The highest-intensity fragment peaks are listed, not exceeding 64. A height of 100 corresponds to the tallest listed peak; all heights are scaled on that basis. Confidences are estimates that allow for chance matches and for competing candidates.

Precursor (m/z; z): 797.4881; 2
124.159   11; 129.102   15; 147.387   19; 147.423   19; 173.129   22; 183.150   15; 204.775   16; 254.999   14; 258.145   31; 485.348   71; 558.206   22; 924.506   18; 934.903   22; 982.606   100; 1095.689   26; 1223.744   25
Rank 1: SLGLQIANALQPIKK
Match confidence: fairly high
Elemental formula: C72H128N20O20 | Theoretical neutral mass: 1592.9614 Da | Error: +0.2 ppm | Matched intensity: 65% | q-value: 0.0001 | From protein: Ubiquinone biosynthesis monooxygenase COQ6, mitochondrial (LOC113499099, A0A7E5W401) | Observed mass: 1592.962 Da | Residues the ladder does not order: S1-G3, A7-Q11, P12-K15
Explained peaks:
- y4, 485.348
- y9, 982.606
- y10 +I, 1095.689
- y11 +Q, 1223.744
- b3 +SLG, 258.145
- y1-H2O, 129.102
- a2, 173.129

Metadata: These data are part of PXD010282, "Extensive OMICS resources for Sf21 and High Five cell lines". Organisms in this study: Spodoptera frugiperda and Trichoplusia ni. Digest: trypsin. Multiply charged fragments may be listed at their singly charged m/z, since the data were charge-deconvoluted.